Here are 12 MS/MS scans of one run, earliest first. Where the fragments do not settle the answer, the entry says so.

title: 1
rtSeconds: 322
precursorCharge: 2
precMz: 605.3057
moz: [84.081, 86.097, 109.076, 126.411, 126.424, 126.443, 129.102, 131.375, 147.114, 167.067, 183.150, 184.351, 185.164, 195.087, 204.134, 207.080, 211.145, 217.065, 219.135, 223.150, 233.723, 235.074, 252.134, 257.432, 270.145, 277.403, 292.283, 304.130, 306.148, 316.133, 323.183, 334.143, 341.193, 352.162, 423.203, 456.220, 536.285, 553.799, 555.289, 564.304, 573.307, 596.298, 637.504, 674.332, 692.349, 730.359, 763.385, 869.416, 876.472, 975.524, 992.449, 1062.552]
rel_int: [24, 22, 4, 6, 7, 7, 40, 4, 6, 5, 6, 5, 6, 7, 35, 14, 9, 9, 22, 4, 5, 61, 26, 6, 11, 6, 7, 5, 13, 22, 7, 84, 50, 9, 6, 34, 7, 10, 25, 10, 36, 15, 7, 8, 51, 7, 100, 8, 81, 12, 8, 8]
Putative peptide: M(ox)SVIAHVDHGK
Match confidence: 99%
Theoretical neutral mass: 1208.5972 Da
Intensity explained: 80%
Bonds covered: 10 of 10
From protein: Elongation factor 2 (SMACR_00852, A0A8S9A7J5)
Fragment annotation: 763.385 y7, 334.143 b3, 876.472 y8, 235.074 b2, 692.349 y6, 341.193 y3, 129.102 y1-H2O, 573.307 p-CH4SO 2+, 204.134 y2, 456.220 y4, 555.289 y5, 84.081 imm K-NH3, 86.097 imm L/I, 316.133 b3-H2O, 596.298 p-H2O 2+, 207.080 a2, 306.148 a3, 975.524 y9, 270.145 b3-CH4SO, 352.162 int(HVD), 217.065 b2-H2O, 869.416 b8, 1062.552 y10, 674.332 y6-H2O, 195.087 int(HG), 323.183 y3-H2O, 147.114 y1

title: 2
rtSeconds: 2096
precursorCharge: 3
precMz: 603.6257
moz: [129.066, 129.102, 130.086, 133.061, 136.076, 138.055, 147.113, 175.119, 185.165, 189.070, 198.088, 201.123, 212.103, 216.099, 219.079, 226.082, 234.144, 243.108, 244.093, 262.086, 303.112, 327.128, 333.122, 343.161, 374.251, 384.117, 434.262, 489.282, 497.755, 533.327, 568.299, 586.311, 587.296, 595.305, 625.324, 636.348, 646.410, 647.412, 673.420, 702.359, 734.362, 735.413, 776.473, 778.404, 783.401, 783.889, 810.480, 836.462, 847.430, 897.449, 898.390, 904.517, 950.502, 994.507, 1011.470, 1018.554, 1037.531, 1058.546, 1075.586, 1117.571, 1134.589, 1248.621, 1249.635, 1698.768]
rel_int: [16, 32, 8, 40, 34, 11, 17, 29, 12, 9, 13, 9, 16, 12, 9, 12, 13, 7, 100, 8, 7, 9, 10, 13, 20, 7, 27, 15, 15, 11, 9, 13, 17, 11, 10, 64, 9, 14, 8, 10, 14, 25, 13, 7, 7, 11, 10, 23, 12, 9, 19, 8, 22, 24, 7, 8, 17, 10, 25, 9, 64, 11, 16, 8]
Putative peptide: N(deam)QVAM(ox)NPSNTVFDAKR
Match confidence: 80%
Next best: NQ(deam)VAM(ox)NPSNTVFDAKR (15%)
These differ only in where the modification sits.
From protein: Heat shock protein 70 (SMACR_08900, A0A8S8ZGZ7)
Fragment annotation (best match): 244.093 b2, 636.348 y5, 1134.589 y10, 175.119 y1, 735.413 y6, 836.462 y7, 950.502 y8, 374.251 y3, 1037.531 y9, 1249.635 y11 isotope, 212.103 int(NP), 489.282 y4, 343.161 b3, 226.082 b2-H2O, 216.099 a2, 847.430 y15 2+, 1248.621 y11, 333.122 int(AM(ox)N), 1117.571 y10-NH3, 219.079 int(AM(ox)), 201.123 int(TV), 262.086 int(M(ox)N), 783.401 y14 2+

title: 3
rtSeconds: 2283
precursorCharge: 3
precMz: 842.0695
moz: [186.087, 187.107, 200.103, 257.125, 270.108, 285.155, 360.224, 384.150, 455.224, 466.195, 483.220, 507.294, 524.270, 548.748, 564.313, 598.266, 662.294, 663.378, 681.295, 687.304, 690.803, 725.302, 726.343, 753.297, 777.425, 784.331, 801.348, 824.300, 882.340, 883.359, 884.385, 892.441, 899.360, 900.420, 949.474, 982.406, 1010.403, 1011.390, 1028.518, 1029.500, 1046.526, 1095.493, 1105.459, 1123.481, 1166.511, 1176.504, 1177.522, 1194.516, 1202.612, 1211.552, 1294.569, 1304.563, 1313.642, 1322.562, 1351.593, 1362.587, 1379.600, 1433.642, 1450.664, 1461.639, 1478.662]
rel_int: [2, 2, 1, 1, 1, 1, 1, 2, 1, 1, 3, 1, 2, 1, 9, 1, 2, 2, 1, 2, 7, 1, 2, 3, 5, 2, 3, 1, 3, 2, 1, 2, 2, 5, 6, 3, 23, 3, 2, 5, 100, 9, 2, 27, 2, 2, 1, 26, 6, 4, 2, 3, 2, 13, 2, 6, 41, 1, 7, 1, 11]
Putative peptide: SVEM(diox)HHEQLAQGVPGDNVGFNVK
Match confidence: 85%
Theoretical neutral mass: 2523.1812 Da
Intensity explained: 87%
Bonds covered: 16 of 22
From protein: Elongation factor 1-alpha (TEF, Q09069)
Fragment annotation: 1046.526 y10, 1379.600 b12, 1123.481 b9, 1194.516 b10, 1010.403 b8, 1322.562 b11, 1478.662 b13, 564.313 y5, 1095.493 a9, 1450.664 a13, 1362.587 b12-NH3, 949.474 y9, 1202.612 y12, 1029.500 y10-NH3, 777.425 y7, 483.220 int(PGDNV), 882.340 b7, 982.406 a8, 753.297 b6, 1304.563 b11-H2O, 1176.504 b10-H2O, 663.378 y6, 1313.642 y13-NH3, 892.441 y8, 1028.518 y10-H2O, 1105.459 b9-H2O, 384.150 int(PGDN), 187.107 b2, 186.087 int(QG), 200.103 int(AQ), 1461.639 b13-NH3, 270.108 int(PGD), 285.155 int(QGV), 507.294 y4, 257.125 int(AQG), 681.295 b12-H2O 2+, 360.224 y3, 725.302 a6

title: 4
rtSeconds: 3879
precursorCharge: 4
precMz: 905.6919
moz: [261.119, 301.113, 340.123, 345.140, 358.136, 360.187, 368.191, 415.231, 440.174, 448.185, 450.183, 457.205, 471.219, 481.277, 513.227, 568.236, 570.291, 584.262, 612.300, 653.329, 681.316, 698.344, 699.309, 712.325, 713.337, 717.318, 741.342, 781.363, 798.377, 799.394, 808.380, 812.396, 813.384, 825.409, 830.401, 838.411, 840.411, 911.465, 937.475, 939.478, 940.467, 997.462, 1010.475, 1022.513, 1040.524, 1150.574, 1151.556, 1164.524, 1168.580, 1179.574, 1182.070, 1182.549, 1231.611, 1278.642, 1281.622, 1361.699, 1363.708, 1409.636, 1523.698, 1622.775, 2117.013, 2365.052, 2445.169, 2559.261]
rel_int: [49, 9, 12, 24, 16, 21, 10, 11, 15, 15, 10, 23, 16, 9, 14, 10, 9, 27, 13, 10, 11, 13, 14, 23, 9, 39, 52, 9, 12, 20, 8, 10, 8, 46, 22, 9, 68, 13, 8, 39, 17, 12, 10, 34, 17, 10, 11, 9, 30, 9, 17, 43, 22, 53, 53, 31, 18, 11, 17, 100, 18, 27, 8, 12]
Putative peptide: SAGEPAAQIGDGQVQNVPAKEGEEVVTQIGDGQVQN
Match confidence: 90%
Theoretical neutral mass: 3618.7398 Da
Intensity explained: 50%
Bonds covered: 16 of 35
From protein: DUF7907 domain-containing protein (SMACR_01984, A0A8S8ZJS3)
Fragment annotation: 1622.775 b17, 1281.622 b14, 261.119 y2, 825.409 b9, 1182.549 b13, 717.318 y7, 584.262 b7, 345.140 b4, 712.325 b8, 1231.611 b25 2+, 830.401 y8, 360.187 y3, 1523.698 b16, 1040.524 y20-NH3 2+, 1182.070 b24 2+, 471.219 y4-NH3, 358.136 int(GDGQ), 513.227 b6, 699.309 y7-H2O, 612.300 int(PAKEGE), 997.462 b11, 368.191 int(PAAQ), 812.396 y8-H2O, 481.277 int(PAAQI), 1164.524 b13-H2O, 301.113 int(DGQ), 813.384 y8-NH3, 2445.169 b25-NH3, 808.380 b9-NH3

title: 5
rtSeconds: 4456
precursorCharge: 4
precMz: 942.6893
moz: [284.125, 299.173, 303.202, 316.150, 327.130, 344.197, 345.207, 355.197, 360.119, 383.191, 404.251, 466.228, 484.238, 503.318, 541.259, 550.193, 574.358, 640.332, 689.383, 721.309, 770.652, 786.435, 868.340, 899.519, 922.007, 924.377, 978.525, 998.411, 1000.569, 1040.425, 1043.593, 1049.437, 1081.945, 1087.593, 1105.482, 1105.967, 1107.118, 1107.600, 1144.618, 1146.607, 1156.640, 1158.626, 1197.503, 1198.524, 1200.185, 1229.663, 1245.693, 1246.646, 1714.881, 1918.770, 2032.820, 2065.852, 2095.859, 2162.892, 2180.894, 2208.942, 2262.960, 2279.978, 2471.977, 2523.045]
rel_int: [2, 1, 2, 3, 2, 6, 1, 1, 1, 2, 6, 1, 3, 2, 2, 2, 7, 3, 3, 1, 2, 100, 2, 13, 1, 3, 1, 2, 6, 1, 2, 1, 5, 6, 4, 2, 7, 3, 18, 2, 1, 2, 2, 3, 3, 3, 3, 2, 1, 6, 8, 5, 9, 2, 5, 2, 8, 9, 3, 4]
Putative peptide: ITFPDM(ox)W(kyn)TNTC(cam)C(cam)SHPLNLANETGSTLPDAVTGVK
Match confidence: 30%
Fragment annotation: 786.435 y8, 1144.618 y12, 899.519 y9, 2279.978 b19, 2095.859 b17, 2262.960 b19-NH3, 574.358 y6, 1087.593 y11, 404.251 y4, 344.197 b3-H2O, 1000.569 y10, 2523.045 b21, 689.383 y7, 484.238 int(PDAVT), 284.125 int(PDA), 2208.942 b18, 541.259 int(PDAVTG), 383.191 int(PDAV), 503.318 y5, 303.202 y3, 1197.503 b20 2+, 550.193 int(PDM(ox)W(kyn)), 299.173 int(NLA), 721.309 b6, 360.119 int(PDM(ox))

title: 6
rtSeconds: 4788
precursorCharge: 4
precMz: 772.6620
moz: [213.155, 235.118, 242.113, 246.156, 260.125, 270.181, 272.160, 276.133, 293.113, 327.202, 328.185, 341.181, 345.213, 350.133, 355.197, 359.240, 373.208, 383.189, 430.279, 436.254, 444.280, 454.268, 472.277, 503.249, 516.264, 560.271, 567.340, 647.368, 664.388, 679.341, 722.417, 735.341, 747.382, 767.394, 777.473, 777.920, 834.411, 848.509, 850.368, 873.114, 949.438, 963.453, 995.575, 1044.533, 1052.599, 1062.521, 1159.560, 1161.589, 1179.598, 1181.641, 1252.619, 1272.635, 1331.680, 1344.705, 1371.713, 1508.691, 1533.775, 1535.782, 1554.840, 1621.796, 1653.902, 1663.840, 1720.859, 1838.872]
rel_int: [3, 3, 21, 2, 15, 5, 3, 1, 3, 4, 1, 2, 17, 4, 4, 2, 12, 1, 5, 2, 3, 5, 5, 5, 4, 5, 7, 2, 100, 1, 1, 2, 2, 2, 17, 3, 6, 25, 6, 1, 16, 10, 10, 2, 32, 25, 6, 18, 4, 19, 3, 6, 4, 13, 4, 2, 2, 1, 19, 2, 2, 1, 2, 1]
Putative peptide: not identified

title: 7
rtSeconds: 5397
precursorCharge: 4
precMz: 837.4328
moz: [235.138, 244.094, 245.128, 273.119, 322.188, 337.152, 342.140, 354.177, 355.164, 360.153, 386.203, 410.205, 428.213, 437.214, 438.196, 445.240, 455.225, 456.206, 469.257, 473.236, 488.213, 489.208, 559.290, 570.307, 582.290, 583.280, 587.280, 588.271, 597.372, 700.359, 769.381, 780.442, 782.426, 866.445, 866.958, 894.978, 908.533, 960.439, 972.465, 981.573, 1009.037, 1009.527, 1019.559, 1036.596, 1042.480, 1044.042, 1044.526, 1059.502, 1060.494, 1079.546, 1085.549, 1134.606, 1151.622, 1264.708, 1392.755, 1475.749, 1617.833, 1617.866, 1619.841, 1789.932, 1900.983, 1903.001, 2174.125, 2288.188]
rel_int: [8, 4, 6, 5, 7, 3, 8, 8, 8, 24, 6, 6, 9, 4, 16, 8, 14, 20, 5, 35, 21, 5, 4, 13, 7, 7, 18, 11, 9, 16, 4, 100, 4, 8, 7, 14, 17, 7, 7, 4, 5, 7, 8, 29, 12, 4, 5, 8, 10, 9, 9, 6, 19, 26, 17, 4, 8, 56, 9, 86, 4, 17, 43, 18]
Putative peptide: GTSNLPFDQVISANIGN(deam)PQQLDQKPITFFR
Match confidence: 80%
Next best: GTSNLPFDQVISAN(deam)IGNPQQLDQKPITFFR (10%)
These differ only in where the modification sits.
From protein: Glutamate pyruvate transaminase (SMACR_06144, A0A8S8ZJI5)
Fragment annotation (best match): 780.442 y6, 1789.932 y15, 1617.866 y13, 473.236 b5, 1036.596 y8, 1264.708 y10, 360.153 b4, 488.213 int(PFDQ), 456.206 b5-NH3, 1151.622 y9, 587.280 int(PFDQV), 2288.188 y20, 1392.755 y11, 1903.001 y16, 908.533 y7, 455.225 b5-H2O, 570.307 y4, 1042.480 b10-NH3, 1079.546 y19-NH3 2+, 445.240 a5, 354.177 int(PQQ), 1059.502 b10, 342.140 b4-H2O, 1019.559 y8-NH3, 582.290 int(PQQLD), 322.188 y2, 960.439 b9, 866.958 y14 2+, 245.128 int(PF), 1134.606 y9-NH3, 386.203 int(ISAN), 469.257 y3, 273.119 int(SAN), 1009.037 y17 2+, 244.094 int(DQ)

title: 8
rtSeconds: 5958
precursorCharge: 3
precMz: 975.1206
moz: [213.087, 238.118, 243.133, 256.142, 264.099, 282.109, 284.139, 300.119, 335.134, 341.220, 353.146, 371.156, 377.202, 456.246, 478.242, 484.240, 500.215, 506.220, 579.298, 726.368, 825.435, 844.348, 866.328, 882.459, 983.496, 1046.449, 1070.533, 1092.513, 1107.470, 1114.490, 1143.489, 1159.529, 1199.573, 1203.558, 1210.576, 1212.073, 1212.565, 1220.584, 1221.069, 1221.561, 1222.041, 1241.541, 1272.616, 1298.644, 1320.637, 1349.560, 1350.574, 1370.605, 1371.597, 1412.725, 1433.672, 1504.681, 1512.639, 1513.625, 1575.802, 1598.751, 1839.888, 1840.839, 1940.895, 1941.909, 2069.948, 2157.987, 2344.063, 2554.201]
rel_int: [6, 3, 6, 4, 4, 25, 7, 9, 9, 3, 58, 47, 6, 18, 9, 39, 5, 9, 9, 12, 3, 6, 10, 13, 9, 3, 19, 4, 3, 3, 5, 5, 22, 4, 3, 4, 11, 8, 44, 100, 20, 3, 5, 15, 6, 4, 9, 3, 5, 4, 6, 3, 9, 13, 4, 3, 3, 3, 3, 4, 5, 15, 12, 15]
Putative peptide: DPSAIPWSETGADYIVESTGVFTTTEK, carrying a sodium ion in place of a proton (+21.982 Da) at an undetermined site
Match confidence: 90%
From protein: Glyceraldehyde-3-phosphate dehydrogenase (GPD, Q8WZN0)
Fragment annotation: 353.146 b4-H2O, 371.156 b4, 484.240 b5, 282.109 b3-H2O, 1199.573 y11, 1070.533 y10, 456.246 a5, 1298.644 y12, 882.459 y8, 726.368 y6, 1212.565 b12, 300.119 b3, 983.496 y9, 1512.639 b14, 579.298 y5, 284.139 int(PW), 213.087 b2, 377.202 y3, 2069.948 y19, 500.215 int(PWSE), 256.142 int(PW-CO), 1349.560 b13, 1941.909 y18 isotope, 825.435 y7, 1940.895 y18

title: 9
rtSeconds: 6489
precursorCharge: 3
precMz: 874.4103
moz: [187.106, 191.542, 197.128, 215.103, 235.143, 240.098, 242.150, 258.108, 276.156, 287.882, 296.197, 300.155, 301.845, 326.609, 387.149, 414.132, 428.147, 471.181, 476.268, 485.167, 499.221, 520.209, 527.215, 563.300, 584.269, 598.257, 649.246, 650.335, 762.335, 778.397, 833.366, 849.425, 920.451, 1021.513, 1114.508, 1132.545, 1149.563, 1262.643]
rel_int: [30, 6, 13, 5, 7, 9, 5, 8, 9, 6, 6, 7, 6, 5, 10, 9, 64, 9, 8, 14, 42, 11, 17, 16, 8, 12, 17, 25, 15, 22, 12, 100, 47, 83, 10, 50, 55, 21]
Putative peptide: LC(triox)YVALDFEQEIQTAAQSSSLEK
Match confidence: 85%
Theoretical neutral mass: 2620.2214 Da
Intensity explained: 79%
Bonds covered: 13 of 22
Fragment annotation: 849.425 y8, 1021.513 y10, 428.147 b3, 1149.563 y11, 1132.545 y11-NH3, 920.451 y9, 499.221 a4, 650.335 y6, 778.397 y7, 1262.643 y12, 527.215 b4, 563.300 y5, 485.167 int(C(triox)YVA), 598.257 b5, 387.149 int(EQE), 414.132 int(C(triox)YV), 240.098 int(EQ-H2O), 276.156 y2, 258.108 int(EQ), 476.268 y4, 300.155 int(ALD), 242.150 int(IQ)

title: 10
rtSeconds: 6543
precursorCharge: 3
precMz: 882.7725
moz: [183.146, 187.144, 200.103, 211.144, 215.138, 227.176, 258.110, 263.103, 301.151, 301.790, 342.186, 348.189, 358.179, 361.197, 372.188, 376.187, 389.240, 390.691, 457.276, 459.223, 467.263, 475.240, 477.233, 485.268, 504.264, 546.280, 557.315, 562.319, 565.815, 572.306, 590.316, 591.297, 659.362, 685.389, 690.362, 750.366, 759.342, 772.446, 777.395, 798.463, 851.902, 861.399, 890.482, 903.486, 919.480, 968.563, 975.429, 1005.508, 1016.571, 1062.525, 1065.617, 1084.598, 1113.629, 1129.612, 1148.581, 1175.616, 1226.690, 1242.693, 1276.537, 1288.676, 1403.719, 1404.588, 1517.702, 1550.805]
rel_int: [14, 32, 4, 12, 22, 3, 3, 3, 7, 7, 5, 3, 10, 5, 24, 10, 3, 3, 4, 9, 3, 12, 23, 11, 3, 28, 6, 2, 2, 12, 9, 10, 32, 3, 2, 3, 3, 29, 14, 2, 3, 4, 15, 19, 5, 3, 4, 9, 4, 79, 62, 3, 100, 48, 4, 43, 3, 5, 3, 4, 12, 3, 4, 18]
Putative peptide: TAQAINDFNN(deam)GEQLPLM(ox)ILANWR
Match confidence: 75%
Next best: TAQAINDFN(deam)NGEQLPLM(ox)ILANWR (15%); TAQAINDFN(deam)NGEQLP(ox)LMILANWR (5%)
These differ only in where the modification sits.
From protein: Biotin carboxylase (SMACR_09567, A0A8S8ZG96)
Fragment annotation (best match): 1065.617 y9-CH4SO, 1129.612 y9, 659.362 y5, 772.446 y6, 546.280 y4, 372.188 b4, 475.240 y3, 485.268 b5, 358.179 int(PLM(ox)), 301.151 b3, 919.480 y7, 1242.693 y10, 361.197 y2, 861.399 b8, 457.276 a5, 1517.702 b14, 1276.537 b12, 1404.588 b13, 968.563 y8-CH4SO, 467.263 b5-H2O

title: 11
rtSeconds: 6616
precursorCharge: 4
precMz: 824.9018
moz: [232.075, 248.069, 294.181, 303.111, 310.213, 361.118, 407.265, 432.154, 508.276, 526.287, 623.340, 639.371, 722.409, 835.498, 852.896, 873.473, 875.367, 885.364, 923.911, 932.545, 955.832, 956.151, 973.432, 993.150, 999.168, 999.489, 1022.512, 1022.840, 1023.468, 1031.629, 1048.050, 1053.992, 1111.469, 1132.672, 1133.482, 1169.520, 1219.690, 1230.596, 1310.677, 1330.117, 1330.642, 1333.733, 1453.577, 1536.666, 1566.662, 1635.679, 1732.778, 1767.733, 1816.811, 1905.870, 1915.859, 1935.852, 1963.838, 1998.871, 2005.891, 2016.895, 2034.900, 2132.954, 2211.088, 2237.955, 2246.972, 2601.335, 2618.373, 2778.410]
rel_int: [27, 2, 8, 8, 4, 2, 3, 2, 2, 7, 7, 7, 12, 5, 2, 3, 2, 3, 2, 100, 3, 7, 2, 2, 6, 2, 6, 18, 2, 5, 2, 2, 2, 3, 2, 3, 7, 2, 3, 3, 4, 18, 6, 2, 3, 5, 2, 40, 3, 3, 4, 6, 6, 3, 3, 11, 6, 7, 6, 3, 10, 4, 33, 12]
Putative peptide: AC(cam)AESC(cam)PEANILVISNPVNSTVPIVSEIFK with a calcium ion in place of two protons (+37.947 Da) (unlocalised)
Match confidence: 90%
From protein: Malate dehydrogenase (SMACR_08400, A0A8S8ZBS2)
Fragment annotation: 932.545 y8, 1767.733 b16, 2618.373 y24, 232.075 b2, 1333.733 y12, 722.409 y6, 2778.410 y25, 303.111 b3, 294.181 y2, 623.340 y5, 639.371 int(PIVSEI), 526.287 int(PIVSE), 1219.690 y11, 1453.577 b13, 835.498 y7, 1635.679 b15-H2O, 2601.335 y24-NH3, 310.213 int(VPI), 1132.672 y10, 1566.662 b14, 407.265 y3, 432.154 b4, 361.118 int(C(cam)AE), 248.069 int(SC(cam))

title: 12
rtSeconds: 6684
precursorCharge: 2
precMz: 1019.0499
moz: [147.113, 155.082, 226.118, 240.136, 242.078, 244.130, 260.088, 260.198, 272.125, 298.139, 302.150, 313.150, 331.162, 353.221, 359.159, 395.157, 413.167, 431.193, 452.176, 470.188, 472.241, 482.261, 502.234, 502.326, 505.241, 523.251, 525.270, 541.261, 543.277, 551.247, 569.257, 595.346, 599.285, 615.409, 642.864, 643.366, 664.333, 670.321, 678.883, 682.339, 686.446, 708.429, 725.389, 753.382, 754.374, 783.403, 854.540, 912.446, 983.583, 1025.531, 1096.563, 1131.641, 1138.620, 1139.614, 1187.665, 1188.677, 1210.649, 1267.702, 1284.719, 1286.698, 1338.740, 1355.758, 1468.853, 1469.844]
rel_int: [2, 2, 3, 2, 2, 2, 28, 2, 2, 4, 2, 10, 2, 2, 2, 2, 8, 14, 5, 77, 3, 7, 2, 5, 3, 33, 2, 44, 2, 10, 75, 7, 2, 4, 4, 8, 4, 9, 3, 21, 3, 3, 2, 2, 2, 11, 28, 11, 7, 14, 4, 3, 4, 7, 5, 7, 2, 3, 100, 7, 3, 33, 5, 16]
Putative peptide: (pyro)-EVSDGVIAPGFEPAAIEILK
Match confidence: 75%
Fragment annotation: 1284.719 y12, 470.188 b5, 569.257 b6, 541.261 a6, 1355.758 y13, 854.540 y8, 260.088 int(SDG), 682.339 b7, 431.193 int(PGFE), 551.247 b6-H2O, 413.167 b4, 983.583 y9, 595.346 int(PAAIEI), 482.261 int(PAAIE), 502.326 y4, 452.176 b5-H2O, 1468.853 y14, 1187.665 y11, 642.864 y12 2+, 298.139 b3, 615.409 y5, 664.333 b7-H2O, 686.446 y6, 1267.702 y12-NH3, 1338.740 y13-NH3, 226.118 int(APG), 359.159 int(VSDG), 302.150 int(PGF), 753.382 b8, 395.157 b4-H2O, 260.198 y2, 240.136 int(PAA), 353.221 int(PAAI), 147.113 y1, 155.082 int(PG), 725.389 a8, 242.078 int(SDG-H2O), 599.285 int(PGFEPA), 272.125 int(DGV)

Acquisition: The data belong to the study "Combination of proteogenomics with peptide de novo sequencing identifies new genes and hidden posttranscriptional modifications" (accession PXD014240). Sample from Sordaria macrospora. Recorded for this sample: strain: R19027 (wild type); genotype: wild type; genome: PRJNA391581; material: mycelium; time: 7 days; medium: BMM liquid medium; method: trypsin digestion, pH 8. Digestion was done with trypsin.